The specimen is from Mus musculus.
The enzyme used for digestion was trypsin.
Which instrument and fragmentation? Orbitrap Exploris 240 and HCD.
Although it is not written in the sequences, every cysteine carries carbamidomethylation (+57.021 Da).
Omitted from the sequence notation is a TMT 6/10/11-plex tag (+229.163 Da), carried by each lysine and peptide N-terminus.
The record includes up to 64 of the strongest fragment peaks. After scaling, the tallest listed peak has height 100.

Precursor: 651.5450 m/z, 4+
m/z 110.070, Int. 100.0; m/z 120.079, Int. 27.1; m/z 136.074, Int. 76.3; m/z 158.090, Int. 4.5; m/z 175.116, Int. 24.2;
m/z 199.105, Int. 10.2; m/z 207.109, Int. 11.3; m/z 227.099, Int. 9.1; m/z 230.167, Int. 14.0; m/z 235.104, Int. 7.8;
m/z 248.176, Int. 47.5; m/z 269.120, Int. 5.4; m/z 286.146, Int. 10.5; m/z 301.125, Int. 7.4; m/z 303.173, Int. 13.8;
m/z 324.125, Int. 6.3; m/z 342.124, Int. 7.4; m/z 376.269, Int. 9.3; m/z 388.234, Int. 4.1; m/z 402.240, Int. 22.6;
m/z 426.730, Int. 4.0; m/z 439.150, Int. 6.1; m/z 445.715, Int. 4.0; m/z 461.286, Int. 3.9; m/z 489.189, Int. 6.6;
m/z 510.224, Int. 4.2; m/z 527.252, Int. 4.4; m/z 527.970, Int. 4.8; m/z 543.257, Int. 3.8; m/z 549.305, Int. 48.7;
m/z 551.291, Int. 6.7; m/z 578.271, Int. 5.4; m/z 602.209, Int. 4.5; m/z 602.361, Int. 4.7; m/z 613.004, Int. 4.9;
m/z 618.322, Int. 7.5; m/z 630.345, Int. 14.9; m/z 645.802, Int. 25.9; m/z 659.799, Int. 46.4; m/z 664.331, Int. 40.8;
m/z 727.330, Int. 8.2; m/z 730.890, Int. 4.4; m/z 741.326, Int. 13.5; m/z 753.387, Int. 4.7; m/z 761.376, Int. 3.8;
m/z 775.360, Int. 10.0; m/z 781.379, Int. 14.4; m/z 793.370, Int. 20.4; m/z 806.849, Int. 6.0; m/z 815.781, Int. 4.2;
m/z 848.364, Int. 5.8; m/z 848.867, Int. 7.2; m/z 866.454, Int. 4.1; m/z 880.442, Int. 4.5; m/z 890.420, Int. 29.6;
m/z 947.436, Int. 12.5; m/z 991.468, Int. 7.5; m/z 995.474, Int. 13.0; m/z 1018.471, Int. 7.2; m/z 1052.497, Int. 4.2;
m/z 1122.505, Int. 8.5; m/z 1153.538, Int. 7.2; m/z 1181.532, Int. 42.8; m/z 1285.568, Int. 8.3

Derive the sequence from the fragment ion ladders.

A neutral mass of 2602.151 Da follows from the precursor at m/z 651.5450 with charge 4+.

Series: y; read from: C-terminus; start: water plus a proton (19.018):
y1 175.116: +156.098 = R
y2 303.173: +128.057 = Q
y3 402.240: +99.067 = V
y4 549.305: +147.065 = F
y5 664.331: +115.026 = D
y6 793.370: +129.039 = E
y7 890.420: +97.050 = P
y8 991.468: +101.048 = T
y9 1122.505: +131.037 = M
y10 1285.568: +163.063 = Y
Delta (MH+ - last y): 1317.59 = a stretch of undetermined residues

From the N-terminus, the b series, with one proton (1.007) as its origin:
b? 551.291: +550.284 = a stretch of undetermined residues
b? 781.379: +230.088 = perhaps E + T (order unknown)
b? 880.442: +99.063 = V
b? 995.474: +115.032 = D
b? 1052.497: +57.023 = G
b? 1181.532: +129.035 = E

Joining the ladders at b 1181.532 and y 1285.568: 137.07 = H

From these steps alone: [gap 550.284][gap 230.088]VDGEHYMTPEDFVQR.

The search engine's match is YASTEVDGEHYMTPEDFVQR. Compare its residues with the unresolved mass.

Gap 550.284 -> [TMT6plex]-YAS (550.295)
Gap 230.088 -> TE (230.090)
Peptide mass: 2602.185 Da (calculated).

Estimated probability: 99%
Peak identities:
| m/z | ion |
|---|---|
| 175.12 | y(1) |
| 303.17 | y(2) |
| 402.24 | y(3) |
| 549.31 | y(4) |
| 664.33 | y(5) |
| 793.37 | y(6) |
| 890.42 | y(7) |
| 445.72 | y(7)(2+) |
| 991.47 | y(8) |
| 1122.51 | y(9) |
| 1285.57 | y(10) |
| 551.29 | b(3) |
| 781.38 | b(5) |
| 880.44 | b(6) |
| 995.47 | b(7) |
| 1052.50 | b(8) |
| 1181.53 | b(9) |
| 659.80 | b(10)(2+) |
| 741.33 | b(11)(2+) |
| 806.85 | b(12)(2+) |
| 158.09 | y(1)-NH3 |
| 286.15 | y(2)-NH3 |
| 775.36 | y(6)-H2O |
| 848.36 | b(13)-H2O(2+) |
| 753.39 | a(5) |
| 1153.54 | a(9) |
| 199.11 | TP internal |
| 227.10 | PE internal |
| 301.13 | HY internal |
| 324.13 | GEH internal |
| 342.12 | PED internal |
| 439.15 | DGEH internal |
| 489.19 | PEDF internal |
| 110.07 | imm(H) |
| 120.08 | imm(F) |
| 136.07 | imm(Y) |
| 230.17 | whole tag |
| 848.87 | b(13)-H2O(2+) 13C |